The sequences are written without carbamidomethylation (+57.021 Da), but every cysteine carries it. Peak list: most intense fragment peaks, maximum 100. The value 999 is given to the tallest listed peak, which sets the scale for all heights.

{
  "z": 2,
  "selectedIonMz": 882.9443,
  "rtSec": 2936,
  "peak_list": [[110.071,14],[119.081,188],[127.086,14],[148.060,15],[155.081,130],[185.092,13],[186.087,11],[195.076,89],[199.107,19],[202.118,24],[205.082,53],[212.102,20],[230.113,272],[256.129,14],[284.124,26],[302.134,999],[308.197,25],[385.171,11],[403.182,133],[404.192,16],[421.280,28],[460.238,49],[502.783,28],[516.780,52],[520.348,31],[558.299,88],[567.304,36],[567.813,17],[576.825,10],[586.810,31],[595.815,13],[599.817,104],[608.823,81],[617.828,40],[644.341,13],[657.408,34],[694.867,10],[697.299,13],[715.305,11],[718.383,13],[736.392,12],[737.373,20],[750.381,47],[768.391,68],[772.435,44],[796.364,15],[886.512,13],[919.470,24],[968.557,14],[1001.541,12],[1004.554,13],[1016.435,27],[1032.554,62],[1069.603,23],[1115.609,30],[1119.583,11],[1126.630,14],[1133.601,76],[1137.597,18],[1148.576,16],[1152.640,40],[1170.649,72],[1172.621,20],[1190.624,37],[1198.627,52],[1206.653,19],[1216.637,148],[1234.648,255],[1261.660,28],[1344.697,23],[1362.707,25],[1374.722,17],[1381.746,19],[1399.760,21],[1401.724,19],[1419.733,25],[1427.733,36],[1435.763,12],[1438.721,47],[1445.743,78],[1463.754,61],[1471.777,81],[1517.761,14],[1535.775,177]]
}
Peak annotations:
ion	m/z
y(1)+	148.060
y(2)+	205.082
y(3)+	302.134
y(4)+	403.182
y(9)+	1016.435
y(13)+	1438.721
y(14)+	1535.775
y(14)++	768.391
b(2)+	230.113
b(8)+	886.512
b(9)+	1001.541
b(10)+	1148.576
b(11)+	1261.660
b(12)+	1362.707
b(13)+	1463.754
y(3)-H2O+	284.124
y(4)-H2O+	385.171
y(13)-CH4SO+	1374.722
y(14)-CH4SO+	1471.777
y(14)-H2O+	1517.761
y(14)-CH4SO++	736.392
b(2)-H2O+	212.102
b(12)-H2O+	1344.697
b(13)-CH4SO+	1399.760
b(13)-H2O+	1445.743
a(2)+	202.118
a(13)+	1435.763
internal-PG-CO	127.086
internal-PG	155.081
internal-TP	199.107
internal-TPG	256.129
internal-PPL	308.197
internal-PPLI	421.280
internal-PPLIV	520.348
internal-PPLIVH	657.408
imm(H)	110.071
Call: TQPPLIVHDM(ox)LTTPGE
How sure: secure
Runners-up: nothing close
Modifications: oxidation on M10
Molecular formula: C77H125N19O26S
Monoisotopic mass: 1763.8764 Da
Bonds covered: 11 of 15
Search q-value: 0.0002
Precursor neutral mass: 1763.874 Da

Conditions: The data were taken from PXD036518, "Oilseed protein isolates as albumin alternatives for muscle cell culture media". The sample: organism: Brassica napus; material: rapeseed protein isolate; extract: alkaline extraction, acid precipitation, soluble at pH 7.2, ultrafiltration 3 kDa. Protease for the digest: trypsin. Fragmentation: HCD; instrument: Orbitrap Exploris 480.